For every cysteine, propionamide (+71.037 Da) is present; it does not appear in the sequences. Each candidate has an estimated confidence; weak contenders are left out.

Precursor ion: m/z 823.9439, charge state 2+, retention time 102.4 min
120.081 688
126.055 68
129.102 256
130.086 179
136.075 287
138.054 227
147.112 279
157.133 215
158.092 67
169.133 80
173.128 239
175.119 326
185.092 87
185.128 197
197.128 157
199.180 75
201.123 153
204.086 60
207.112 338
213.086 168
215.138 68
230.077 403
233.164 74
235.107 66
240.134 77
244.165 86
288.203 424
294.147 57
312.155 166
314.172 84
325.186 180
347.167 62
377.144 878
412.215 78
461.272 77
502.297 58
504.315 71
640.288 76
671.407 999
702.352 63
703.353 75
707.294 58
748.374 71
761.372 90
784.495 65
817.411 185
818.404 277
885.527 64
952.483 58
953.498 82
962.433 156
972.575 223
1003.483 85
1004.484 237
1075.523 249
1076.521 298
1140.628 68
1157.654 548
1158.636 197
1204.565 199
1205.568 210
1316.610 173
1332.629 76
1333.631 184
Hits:
* NDFIGQSTIPLNSLK (secure, 99%)
PTMs: none | Error: +3.5 ppm | Protein: 1-phosphatidylinositol 4,5-bisphosphate phosphodiesterase delta-1 (PLCD1, P51178) | Taxon: Homo sapiens | Observed mass: 1645.873 Da
Fragment matches:
120.081  immonium F
129.102  y1-H2O
130.086  y1-NH3
147.112  y1
230.077  b2
325.186  PLN internal
377.144  b3
461.272  y4
671.407  y6
784.495  y7
885.527  y8
972.575  y9
1140.628  y11-NH3
1157.654  y11

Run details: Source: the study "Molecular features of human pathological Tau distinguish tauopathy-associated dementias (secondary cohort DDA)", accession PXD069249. Organism of origin: Homo sapiens. Brain homogenised, sarkosyl-insoluble fraction isolated, FASP digestion with trypsin, C18 desalting; nanoLC (120 min gradient, C18) on Q Exactive, label-free DDA with HCD. The sample: material: brain tissue, Brodmann area 39; extract: sarkosyl-insoluble fraction; clinical group: corticobasal degeneration. The protease here was trypsin. These are HCD spectra acquired on Q Exactive HF.